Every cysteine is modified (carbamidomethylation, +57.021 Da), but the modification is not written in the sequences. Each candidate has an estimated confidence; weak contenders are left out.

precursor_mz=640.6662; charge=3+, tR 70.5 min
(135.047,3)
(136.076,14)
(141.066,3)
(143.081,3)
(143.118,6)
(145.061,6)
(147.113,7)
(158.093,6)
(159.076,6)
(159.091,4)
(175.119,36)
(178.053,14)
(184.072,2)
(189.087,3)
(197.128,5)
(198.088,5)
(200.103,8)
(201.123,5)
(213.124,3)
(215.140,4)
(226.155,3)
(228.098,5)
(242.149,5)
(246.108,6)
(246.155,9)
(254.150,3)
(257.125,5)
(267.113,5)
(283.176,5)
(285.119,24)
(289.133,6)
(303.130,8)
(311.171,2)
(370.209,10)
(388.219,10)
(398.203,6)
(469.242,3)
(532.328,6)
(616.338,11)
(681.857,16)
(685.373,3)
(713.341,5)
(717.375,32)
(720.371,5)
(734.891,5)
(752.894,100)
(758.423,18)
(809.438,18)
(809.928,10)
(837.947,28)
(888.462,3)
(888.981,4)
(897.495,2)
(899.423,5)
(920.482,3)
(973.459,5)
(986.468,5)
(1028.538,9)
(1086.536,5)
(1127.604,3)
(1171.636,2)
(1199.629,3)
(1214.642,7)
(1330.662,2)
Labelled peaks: 175.119 y1 +R, 532.328 y4 +LIM, 758.423 y6 +PE, 616.338 y10^2, 681.857 y11^2 +M, 717.375 y12^2 +A, 752.894 y13^2 +A, 809.438 y14^2 +I, 837.947 y15^2 +G, 888.462 y16^2 +T, 145.061 b2 +SG, 246.108 b3 +T, 303.130 b4 +G, 158.093 y1-NH3, 289.133 y2-NH3, 897.495 y7-NH3, 1028.538 y8-NH3, 1127.604 y9-NH3, 1214.642 y10-NH3, 228.098 b3-H2O, 285.119 b4-H2O, 398.203 b5-H2O, 469.242 b6-H2O, 141.066 internal-GT-H2O, 143.081 internal-AA, 159.076 internal-GT, 242.149 internal-GIA
Sequence: SGTGIAAMSVMRPELIMR
Match probability: 99%
Modified residues: none
Chemical formula: C80H142N24O24S3
Calculated mass: 1918.9791 Da
Share of listed intensity explained: 65%
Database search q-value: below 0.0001
From protein: V-type proton ATPase proteolipid subunit (DPMN_191608, A0A9D4BG02)
Position in protein: 35-52
Observed mass: 1918.977 Da
Order taken from the database: S1-G2, S9-R12, P13-E14, L15-M17

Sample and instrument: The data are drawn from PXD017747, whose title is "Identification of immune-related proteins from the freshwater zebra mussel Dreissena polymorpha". The biological material was derived from Dreissena polymorpha. Peptides were generated by digestion with trypsin. Tandem mass spectra were obtained on Q Exactive HF.